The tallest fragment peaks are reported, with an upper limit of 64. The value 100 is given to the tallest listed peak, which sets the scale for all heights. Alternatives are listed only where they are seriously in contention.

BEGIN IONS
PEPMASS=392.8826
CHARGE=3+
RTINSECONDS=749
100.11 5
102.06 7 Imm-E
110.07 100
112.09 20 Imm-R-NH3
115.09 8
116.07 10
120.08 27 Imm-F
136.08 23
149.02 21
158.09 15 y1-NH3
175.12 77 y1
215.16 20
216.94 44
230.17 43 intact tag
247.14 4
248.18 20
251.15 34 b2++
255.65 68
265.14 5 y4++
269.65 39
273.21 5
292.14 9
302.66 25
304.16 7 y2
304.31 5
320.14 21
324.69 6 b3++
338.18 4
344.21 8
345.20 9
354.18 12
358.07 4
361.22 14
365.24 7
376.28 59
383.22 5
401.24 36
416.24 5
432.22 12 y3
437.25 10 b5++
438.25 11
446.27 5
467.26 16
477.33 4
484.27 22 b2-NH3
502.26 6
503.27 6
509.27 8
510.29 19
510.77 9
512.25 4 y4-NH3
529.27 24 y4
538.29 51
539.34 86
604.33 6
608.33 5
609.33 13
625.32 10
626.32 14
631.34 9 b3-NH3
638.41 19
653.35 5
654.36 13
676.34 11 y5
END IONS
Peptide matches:
1. [TMT6plex]-RDFPQER, 99%
Modifications: a TMT 6/10/11-plex tag on the N-terminus | Theoretical neutral mass: 1175.6250 Da | Precursor mass error: +0.8 ppm | Matched intensity: 27% | Cleavages seen: 5 of 6 | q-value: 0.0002

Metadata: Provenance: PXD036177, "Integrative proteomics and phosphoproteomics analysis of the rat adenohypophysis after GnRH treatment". The biological material was derived from Rattus norvegicus. Recorded for this sample: material: adenohypophysis; multiplexed conditions: negative control and GnRH (gonadorelin) treated. Proteolytic enzyme: trypsin. Spectra were recorded on Q Exactive HF using HCD fragmentation.